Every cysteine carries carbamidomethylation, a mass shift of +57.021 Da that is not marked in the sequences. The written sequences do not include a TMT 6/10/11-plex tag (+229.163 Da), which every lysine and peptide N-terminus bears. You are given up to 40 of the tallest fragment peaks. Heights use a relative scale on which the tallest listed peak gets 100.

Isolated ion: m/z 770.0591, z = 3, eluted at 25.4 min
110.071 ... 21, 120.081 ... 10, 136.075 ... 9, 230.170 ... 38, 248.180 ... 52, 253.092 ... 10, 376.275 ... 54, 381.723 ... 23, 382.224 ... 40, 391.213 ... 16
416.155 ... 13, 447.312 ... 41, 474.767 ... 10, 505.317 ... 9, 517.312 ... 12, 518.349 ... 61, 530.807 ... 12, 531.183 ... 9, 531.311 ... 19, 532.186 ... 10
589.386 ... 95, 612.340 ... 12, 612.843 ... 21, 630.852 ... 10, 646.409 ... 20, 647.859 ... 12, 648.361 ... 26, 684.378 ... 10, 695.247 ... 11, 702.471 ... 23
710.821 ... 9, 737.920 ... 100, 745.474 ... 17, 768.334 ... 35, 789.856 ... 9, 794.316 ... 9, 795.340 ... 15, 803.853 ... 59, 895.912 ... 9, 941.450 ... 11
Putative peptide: FNEHTSSEMQDAIAAAK [probable]
Mods: only the fixed ones; Formula: C93[13C]8H160N24[15N]2O33S; Calculated mass: 2307.1571 Da; Precursor error: -0.7 ppm; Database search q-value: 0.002; Residues the ladder does not order: F1-Q10
Peaks accounted for:
110.071 ... 21 = imm. H, 120.081 ... 10 = imm. F, 136.075 ... 9 = ?, 230.170 ... 38 = intact tag, 248.180 ... 52 = ?, 253.092 ... 10 = ?, 376.275 ... 54 = y1, 381.723 ... 23 = ?, 382.224 ... 40 = ?, 391.213 ... 16 = ?
416.155 ... 13 = ?, 447.312 ... 41 = y2, 474.767 ... 10 = ?, 505.317 ... 9 = ?, 517.312 ... 12 = ?, 518.349 ... 61 = y3, 530.807 ... 12 = ?, 531.183 ... 9 = ?, 531.311 ... 19 = ?, 532.186 ... 10 = ?
589.386 ... 95 = y4, 612.340 ... 12 = ?, 612.843 ... 21 = ?, 630.852 ... 10 = ?, 646.409 ... 20 = ?, 647.859 ... 12 = ?, 648.361 ... 26 = ?, 684.378 ... 10 = ?, 695.247 ... 11 = ?, 702.471 ... 23 = y5
710.821 ... 9 = b10^2, 737.920 ... 100 = ?, 745.474 ... 17 = ?, 768.334 ... 35 = b11^2, 789.856 ... 9 = ?, 794.316 ... 9 = ?, 795.340 ... 15 = b12-NH3^2, 803.853 ... 59 = b12^2, 895.912 ... 9 = b14^2, 941.450 ... 11 = ?

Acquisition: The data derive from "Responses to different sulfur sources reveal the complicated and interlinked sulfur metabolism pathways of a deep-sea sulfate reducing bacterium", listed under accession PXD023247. Taxonomy: Oceanidesulfovibrio marinus. The peptides result from digestion with trypsin. Instrument used: Q Exactive Plus. Fragmentation used: HCD.